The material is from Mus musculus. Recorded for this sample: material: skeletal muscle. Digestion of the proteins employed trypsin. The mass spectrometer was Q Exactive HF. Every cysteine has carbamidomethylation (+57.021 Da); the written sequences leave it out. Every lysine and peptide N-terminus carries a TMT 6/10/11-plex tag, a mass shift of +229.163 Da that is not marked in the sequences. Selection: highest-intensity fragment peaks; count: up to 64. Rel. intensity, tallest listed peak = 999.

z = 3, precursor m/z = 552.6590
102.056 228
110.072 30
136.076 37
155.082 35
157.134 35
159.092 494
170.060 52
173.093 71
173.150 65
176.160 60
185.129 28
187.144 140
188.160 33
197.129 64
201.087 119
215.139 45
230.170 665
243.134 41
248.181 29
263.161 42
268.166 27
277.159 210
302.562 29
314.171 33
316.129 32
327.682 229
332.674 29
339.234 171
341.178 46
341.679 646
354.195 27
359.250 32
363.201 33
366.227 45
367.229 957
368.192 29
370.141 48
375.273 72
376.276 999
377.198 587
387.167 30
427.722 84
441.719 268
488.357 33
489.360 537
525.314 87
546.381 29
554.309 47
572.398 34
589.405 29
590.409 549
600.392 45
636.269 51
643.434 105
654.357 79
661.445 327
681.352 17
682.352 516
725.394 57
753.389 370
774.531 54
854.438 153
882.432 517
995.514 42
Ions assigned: y1 = 376.276, b1 = 367.229, whole tag = 230.170, b3^2 = 341.679, b4^2 = 377.198, y3 = 590.409, y2 = 489.360, b5 = 882.432, b3 = 682.352, imm. W = 159.092, b4 = 753.389, y4 = 661.445, b5^2 = 441.719, imm. E = 102.056, b2^2 = 277.159, a1 = 339.234, a5 = 854.438, TL-CO internal = 187.144, EA internal = 201.087, y4-H2O = 643.434, a2 = 525.314, a3 = 654.357, AT internal = 173.093, TL-H2O internal = 197.129, a4 = 725.394, y5 = 774.531, TL internal = 215.139, b6 = 995.514, EL internal = 243.134, LA-CO internal = 157.134, AT-H2O internal = 155.082, y3-H2O = 572.398, AEL internal = 314.171, y1-NH3 = 359.250, WE internal = 316.129, imm. H = 110.072, WEA internal = 387.167, b4-H2O^2 = 368.192, b3-H2O^2 = 332.674, LA internal = 185.129
Call: HWEAELATLK, very strong, 99%
PTMs: only the fixed ones | Molecular formula: C71[13C]8H124N16[15N]2O20 | Explained intensity: 89% | Bonds covered: 9 of 9 | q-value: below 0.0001 | Organism: Mus musculus | Order not shown by the fragments: none